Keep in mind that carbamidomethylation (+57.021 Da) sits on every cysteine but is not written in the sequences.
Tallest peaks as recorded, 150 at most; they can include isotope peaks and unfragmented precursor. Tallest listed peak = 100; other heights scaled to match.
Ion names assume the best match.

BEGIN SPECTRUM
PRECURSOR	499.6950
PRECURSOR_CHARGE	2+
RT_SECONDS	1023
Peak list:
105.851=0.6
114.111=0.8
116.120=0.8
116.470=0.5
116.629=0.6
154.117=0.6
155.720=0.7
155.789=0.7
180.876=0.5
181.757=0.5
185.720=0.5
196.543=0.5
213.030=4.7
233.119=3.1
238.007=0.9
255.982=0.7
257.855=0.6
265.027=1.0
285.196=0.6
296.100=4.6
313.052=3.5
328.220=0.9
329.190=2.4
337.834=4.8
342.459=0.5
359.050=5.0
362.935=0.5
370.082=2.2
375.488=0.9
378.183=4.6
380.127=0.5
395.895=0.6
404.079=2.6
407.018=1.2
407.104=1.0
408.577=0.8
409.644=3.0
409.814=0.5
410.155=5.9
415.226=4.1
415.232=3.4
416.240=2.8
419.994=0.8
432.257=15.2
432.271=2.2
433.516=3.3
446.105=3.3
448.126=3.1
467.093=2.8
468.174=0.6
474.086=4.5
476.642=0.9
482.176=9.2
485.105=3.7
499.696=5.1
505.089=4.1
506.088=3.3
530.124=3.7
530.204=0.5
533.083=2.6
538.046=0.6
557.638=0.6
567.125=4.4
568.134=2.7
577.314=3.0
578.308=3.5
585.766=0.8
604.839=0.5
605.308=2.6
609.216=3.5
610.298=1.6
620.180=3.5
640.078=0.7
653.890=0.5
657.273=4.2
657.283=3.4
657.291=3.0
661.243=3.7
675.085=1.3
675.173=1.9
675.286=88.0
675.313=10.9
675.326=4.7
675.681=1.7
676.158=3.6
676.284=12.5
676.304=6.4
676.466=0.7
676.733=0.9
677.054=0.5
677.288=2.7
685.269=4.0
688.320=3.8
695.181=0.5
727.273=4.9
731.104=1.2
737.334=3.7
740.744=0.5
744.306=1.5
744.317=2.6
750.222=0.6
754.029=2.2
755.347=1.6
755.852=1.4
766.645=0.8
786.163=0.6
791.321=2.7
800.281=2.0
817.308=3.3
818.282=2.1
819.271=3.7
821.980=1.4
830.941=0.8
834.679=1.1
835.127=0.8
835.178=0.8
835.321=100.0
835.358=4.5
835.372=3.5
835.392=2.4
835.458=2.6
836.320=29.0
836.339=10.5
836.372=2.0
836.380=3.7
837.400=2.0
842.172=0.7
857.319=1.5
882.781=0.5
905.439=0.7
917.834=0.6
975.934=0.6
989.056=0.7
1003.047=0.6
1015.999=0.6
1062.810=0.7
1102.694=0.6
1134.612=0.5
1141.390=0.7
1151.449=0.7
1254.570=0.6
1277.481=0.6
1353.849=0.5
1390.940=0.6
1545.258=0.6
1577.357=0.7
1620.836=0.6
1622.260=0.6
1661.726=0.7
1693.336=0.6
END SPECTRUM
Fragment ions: y6-NH3++ at 409.644, y4-NH3 at 415.232, y4 at 432.257, p++ at 499.696, b3 at 567.125, y5-H2O at 657.273, y5 at 675.286, y6-H2O at 817.308, y6-NH3 at 818.282, y6 at 835.321
First choice: YCY[+79.9663]SGIR (tentative); or YCY[+79.9663]SGLR (speculative)
Leucine and isoleucine cannot be told apart here.
Observed mass: 997.375 Da

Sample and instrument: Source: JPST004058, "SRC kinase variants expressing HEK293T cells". The sample comes from Homo sapiens. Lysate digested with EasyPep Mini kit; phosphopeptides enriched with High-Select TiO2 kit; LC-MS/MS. Conditions of this sample: strain: HEK293T; material: cell lysate; extract: TiO2 phosphopeptide enrichment. Peptides were produced with trypsin as the protease.